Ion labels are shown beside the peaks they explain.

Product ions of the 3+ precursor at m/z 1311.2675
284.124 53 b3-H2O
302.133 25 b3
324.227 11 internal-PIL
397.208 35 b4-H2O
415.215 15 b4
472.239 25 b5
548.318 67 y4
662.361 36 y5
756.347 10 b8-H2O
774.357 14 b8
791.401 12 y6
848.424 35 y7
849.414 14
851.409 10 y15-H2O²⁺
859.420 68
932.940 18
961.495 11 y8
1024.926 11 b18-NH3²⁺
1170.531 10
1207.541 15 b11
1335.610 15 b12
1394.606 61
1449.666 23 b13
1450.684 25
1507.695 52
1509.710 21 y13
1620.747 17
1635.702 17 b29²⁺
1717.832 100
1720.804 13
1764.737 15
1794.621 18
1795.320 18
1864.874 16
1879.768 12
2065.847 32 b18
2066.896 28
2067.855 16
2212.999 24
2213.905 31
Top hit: (ac)-ATSLGSNTYNRQNWEDADFPILCQTCLGENPYIR (high)
Modified residues: acetylation on the N-terminus; Elemental formula: C170H255N47O57S2; Theoretical neutral mass: 3930.7941 Da; Intensity explained: 47%; Cleavages seen: 14 of 33; Source protein: Pre-mRNA-splicing factor RBM22 (RBM22, Q9NW64); Residues the ladder does not order: A1-S3, S6-T8, Y9-R11, W14-D18, F19-I21, L22-C26, P31-R34

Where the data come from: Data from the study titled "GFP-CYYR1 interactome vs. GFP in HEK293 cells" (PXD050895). Biological source: Homo sapiens. The sample: strain: HEK293; material: cell lysate; extract: GFP-Trap affinity pull-down. The digestion used trypsin. Instrument and fragmentation method: Q Exactive HF-X, HCD.